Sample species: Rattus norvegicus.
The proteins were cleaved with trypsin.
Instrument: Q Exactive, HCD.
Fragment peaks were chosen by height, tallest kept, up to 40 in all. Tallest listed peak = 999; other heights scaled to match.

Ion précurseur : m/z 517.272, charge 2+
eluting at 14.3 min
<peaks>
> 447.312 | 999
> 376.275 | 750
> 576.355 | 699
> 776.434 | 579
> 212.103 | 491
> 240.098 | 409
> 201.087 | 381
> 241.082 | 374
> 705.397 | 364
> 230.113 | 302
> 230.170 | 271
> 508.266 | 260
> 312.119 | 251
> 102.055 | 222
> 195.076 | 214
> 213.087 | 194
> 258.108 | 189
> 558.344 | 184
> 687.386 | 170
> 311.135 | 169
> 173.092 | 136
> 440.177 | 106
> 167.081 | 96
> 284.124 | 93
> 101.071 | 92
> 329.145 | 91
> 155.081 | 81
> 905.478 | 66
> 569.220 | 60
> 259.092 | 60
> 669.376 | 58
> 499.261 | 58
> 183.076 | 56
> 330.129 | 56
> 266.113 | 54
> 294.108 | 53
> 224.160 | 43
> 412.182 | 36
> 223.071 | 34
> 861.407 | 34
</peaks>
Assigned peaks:
376.275 y1 +K(+229.16)
447.312 y2 +A
576.355 y3 +E
705.397 y4 +E
776.434 y5 +A
905.478 y6 +E
258.108 b2 +QE
329.145 b3 +A
558.344 y3-H2O
687.386 y4-H2O
240.098 b2-H2O
241.082 b2-NH3
311.135 b3-H2O
312.119 b3-NH3
440.177 b4-H2O
569.220 b5-H2O
101.071 a1
230.113 a2
508.266 precursor-H2O(2+)
173.092 int. EA-CO
183.076 int. EA-H2O
201.087 int. EA
259.092 int. EE
330.129 int. EAE
102.055 Imm-E
230.170 intact tag
Sequences that fit:
* QEAEEAK(+229.16) - confident
Calculated monoisotopic mass: 1032.5290 Da | Explained intensity: 83% | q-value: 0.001 | Species: Rattus norvegicus | Observed mass: 1032.529 Da